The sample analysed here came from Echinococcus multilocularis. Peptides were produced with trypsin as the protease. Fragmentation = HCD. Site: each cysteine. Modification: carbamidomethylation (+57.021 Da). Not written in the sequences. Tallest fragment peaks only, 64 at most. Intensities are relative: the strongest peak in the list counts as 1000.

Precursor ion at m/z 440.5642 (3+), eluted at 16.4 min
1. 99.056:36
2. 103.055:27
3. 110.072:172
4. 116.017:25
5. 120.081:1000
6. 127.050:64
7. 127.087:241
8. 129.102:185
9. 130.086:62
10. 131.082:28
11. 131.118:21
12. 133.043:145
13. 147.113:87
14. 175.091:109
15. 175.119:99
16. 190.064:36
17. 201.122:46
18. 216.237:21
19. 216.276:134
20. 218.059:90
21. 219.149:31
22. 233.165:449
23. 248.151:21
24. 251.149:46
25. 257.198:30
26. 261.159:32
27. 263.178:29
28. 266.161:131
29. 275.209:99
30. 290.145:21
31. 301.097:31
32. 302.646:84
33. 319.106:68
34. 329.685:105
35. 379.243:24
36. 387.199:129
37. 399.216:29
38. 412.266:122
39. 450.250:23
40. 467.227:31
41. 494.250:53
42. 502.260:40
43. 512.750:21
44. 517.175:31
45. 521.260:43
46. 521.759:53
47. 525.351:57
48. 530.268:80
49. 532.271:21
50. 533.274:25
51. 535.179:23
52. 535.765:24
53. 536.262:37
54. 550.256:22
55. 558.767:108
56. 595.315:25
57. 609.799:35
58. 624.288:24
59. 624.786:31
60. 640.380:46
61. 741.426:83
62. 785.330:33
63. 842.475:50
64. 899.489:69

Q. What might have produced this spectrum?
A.
1. FICGTTDIHKK, 99%

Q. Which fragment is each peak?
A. immonium H = 110.072; immonium F = 120.081; y(1)-H2O = 129.102; y(1)-NH3 = 130.086; immonium C(cam) = 133.043; y(1) = 147.113; internal-CG-CO = 190.064; internal-CG = 218.059; a(2) = 233.165; internal-IH = 251.149; y(2)-H2O = 257.198; b(2) = 261.159; y(4)²⁺ = 263.178; internal-HK = 266.161; y(2) = 275.209; internal-CGT-H2O = 301.097; internal-CGT = 319.106; internal-IHK = 379.243; y(3) = 412.266; y(8)²⁺ = 450.250; internal-TDIH = 467.227; y(9)-H2O²⁺ = 521.260; y(9)-NH3²⁺ = 521.759; y(4) = 525.351; y(9)²⁺ = 530.268; y(5) = 640.380; y(6) = 741.426; y(7) = 842.475; y(8) = 899.489

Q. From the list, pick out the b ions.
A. b2.

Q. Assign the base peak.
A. At m/z 120.081 the ion is immonium F, which denotes the immonium ion of phenylalanine.

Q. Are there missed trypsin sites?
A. Uncut after K10; total 1.